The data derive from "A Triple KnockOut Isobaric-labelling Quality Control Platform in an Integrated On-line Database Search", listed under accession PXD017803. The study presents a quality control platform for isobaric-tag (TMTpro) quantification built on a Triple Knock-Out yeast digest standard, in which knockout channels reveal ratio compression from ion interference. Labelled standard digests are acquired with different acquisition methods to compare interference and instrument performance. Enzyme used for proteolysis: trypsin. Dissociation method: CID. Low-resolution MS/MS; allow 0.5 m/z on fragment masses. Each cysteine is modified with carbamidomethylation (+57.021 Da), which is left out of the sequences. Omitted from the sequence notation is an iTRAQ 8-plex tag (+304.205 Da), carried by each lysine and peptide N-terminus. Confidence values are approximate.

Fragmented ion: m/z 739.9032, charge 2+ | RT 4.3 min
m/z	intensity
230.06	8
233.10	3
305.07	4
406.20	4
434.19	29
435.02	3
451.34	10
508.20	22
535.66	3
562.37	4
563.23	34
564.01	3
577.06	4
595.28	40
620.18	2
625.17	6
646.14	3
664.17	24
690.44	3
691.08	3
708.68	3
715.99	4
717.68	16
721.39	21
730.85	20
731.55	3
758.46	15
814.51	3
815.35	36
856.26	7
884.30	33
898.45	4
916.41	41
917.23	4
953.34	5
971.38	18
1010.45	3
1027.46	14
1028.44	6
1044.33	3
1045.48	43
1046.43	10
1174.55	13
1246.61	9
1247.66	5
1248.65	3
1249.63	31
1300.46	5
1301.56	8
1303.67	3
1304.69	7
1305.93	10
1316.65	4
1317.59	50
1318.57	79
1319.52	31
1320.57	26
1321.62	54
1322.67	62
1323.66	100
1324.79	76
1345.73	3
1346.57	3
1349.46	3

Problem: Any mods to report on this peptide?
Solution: None.

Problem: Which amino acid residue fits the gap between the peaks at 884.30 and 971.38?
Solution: The observed gap, 87.08, agrees with the residue mass of serine (S), 87.03.

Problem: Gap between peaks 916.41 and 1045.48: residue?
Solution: Gap: 129.07 | Match: glutamate (E) | Residue mass: 129.04

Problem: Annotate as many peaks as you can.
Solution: 451.34 y1 +K, 508.20 y2 +G, 595.28 y3 +S, 758.46 y4 +Y, 815.35 y5 +G, 916.41 y6 +T, 1045.48 y7 +E, 434.19 b1 +E, 563.23 b2 +E, 664.17 b3 +T, 721.39 b4 +G, 884.30 b5 +Y, 971.38 b6 +S, 898.45 y6-H2O, 1027.46 y7-H2O, 646.14 b3-H2O, 953.34 b6-H2O, 1010.45 b7-H2O, 406.20 a1, 856.26 a5, 730.85 prec-H2O^2, 435.02 b1 isotope, 917.23 y6 isotope, 1046.43 y7 isotope

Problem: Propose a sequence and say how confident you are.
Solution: EETGYSGK
Est. probability: 99%

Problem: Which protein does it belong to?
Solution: ADP-ribose pyrophosphatase (YSA1, Q01976), residues 134 to 141.